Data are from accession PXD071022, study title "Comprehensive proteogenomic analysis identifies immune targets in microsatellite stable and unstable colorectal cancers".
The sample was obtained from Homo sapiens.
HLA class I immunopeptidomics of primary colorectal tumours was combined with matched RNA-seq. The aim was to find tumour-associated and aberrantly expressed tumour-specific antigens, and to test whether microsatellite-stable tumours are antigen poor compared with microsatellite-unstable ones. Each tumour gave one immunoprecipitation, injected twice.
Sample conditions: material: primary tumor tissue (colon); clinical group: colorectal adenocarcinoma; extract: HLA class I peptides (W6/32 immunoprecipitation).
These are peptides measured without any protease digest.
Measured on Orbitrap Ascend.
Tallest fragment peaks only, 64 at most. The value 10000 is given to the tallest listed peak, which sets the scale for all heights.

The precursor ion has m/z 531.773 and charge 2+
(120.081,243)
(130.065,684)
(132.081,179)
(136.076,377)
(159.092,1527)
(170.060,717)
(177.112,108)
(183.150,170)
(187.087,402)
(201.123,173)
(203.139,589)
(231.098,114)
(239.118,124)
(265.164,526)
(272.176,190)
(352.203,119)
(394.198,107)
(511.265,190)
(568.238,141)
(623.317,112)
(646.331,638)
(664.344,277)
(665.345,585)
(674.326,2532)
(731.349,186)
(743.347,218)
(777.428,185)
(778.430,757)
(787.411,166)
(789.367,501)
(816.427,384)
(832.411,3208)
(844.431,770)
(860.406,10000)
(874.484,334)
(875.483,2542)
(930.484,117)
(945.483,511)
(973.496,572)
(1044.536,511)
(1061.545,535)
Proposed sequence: APRDAYWIA (confidence 0.99)
Formula: C50H71N13O13 | Calculated monoisotopic mass: 1061.5294 Da | Intensity explained: 63% | Bond coverage: 5 of 8 | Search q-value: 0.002 | Source protein: Translation initiation factor eIF2 assembly protein (CDC123, O75794) | Protein positions: 109-117 | Species: Homo sapiens | Precursor neutral mass: 1061.531 Da
Assigned peaks: 860.406: b7+, 832.411: a7+, 674.326: b6+, 159.092: imm. W, 646.331: a6+, 203.139: y2+, 973.496: b8+, 789.367: internal PRDAYW, 136.076: imm. Y, 511.265: b5+, 623.317: y5+